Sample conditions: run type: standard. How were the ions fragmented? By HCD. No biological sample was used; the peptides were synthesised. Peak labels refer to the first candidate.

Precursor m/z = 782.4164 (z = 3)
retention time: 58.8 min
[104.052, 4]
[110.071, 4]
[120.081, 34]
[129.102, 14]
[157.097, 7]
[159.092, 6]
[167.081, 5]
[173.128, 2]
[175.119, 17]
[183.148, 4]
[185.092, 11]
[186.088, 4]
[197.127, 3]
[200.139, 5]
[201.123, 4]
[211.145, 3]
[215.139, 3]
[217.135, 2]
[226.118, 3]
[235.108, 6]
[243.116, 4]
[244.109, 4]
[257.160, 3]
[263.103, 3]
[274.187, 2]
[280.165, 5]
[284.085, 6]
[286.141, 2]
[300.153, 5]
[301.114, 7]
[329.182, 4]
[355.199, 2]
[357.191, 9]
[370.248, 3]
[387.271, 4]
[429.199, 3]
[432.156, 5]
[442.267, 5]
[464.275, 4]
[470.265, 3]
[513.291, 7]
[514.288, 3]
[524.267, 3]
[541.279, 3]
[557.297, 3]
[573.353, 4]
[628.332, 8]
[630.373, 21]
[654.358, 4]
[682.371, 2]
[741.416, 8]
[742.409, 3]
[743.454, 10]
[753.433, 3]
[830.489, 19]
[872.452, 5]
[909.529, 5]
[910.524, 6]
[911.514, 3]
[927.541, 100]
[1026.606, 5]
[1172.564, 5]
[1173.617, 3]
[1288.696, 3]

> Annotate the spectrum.
y1 +R (175.119) | y2 +V (274.187) | y3 +L (387.271) | y4 +W (573.353) | y5 +G (630.373) | y6 +I (743.454) | y7 +S (830.489) | y8 +P (927.541) | y8^2+ (464.275) | y9 +V (1026.606) | y11 +DF (1288.696) | b2 +AK (200.139) | b3 +E (329.182) | b4 +L (442.267) | b6 +AD (628.332) | b7 +I (741.416) | b8 +M (872.452) | b11 +GQD (1172.564) | y3-NH3 (370.248) | y8-H2O (909.529) | y8-NH3 (910.524) | internal PS-CO (157.097) | internal PS-H2O (167.081) | internal SI-CO (173.128) | internal PS (185.092) | internal GQ (186.088) | internal VP (197.127) | internal SI (201.123) | internal DF-CO (235.108) | internal GW (244.109) | internal DF (263.103) | internal LAD (300.153) | internal GQD (301.114) | internal PSIG (355.199) | internal IGW (357.191) | internal ELAD (429.199) | internal MGQD (432.156) | internal PSIGW (541.279) | internal PSIGWL (654.358) | M immonium (104.052) | F immonium (120.081) | W immonium (159.092)

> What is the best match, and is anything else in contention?
AKELADIMGQDFVPSIGWLVR
Match probability: 98%

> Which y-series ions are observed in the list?
y1, y2, y3, y4, y5, y6, y7, y8, y9 and y11.

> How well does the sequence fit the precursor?
The expected m/z is 782.4156, making the error +1.0 ppm.

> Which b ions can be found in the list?
b2, b3, b4, b6, b7, b8 and b11.